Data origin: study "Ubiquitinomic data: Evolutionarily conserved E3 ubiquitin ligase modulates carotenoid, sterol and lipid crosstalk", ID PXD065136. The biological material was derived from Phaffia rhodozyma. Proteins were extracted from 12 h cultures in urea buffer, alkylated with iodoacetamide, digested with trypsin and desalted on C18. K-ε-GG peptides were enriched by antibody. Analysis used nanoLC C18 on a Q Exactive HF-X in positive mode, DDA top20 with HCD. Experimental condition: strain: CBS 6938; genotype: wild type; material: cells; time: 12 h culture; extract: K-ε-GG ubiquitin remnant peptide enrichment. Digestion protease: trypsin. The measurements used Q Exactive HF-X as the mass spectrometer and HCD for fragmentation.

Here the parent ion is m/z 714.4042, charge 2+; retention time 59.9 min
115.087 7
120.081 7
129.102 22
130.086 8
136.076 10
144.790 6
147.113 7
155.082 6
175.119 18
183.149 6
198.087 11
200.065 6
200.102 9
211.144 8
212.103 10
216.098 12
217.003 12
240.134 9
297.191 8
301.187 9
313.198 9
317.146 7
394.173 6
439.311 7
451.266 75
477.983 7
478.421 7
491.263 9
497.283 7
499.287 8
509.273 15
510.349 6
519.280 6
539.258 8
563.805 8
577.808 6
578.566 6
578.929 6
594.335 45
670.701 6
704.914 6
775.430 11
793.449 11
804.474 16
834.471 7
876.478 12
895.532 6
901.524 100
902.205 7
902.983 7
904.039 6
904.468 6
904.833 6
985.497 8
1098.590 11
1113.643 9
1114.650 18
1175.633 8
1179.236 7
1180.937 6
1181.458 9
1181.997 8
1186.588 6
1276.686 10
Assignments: y1 (175.119) | y4 (497.283) | y5 (594.335) | y7 (804.474) | y8 (901.524) | y8++ (451.266) | b4 (317.146) | b9 (834.471) | b6-H2O (509.273) | internal-TGG-H2O (198.087) | internal-GGP (212.103) | internal-TGG (216.098)
Top candidate: TTGGPLPPLPPPQR (very likely)
Modified residues: none
Formula: C65H106N18O18
Monoisotopic mass: 1426.7932 Da
Intensity explained: 43%
Backbone bonds with an ion: 6 of 13
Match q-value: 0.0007
Source protein: Invasion-inducing protein TIAM1/CDC24 and related RhoGEF GTPases (A0A0F7SET9)
Residues: 595-608
Taxon: Phaffia rhodozyma
Residues the ladder does not order: T1-G4, P5-L6, P8-L9, P11-Q13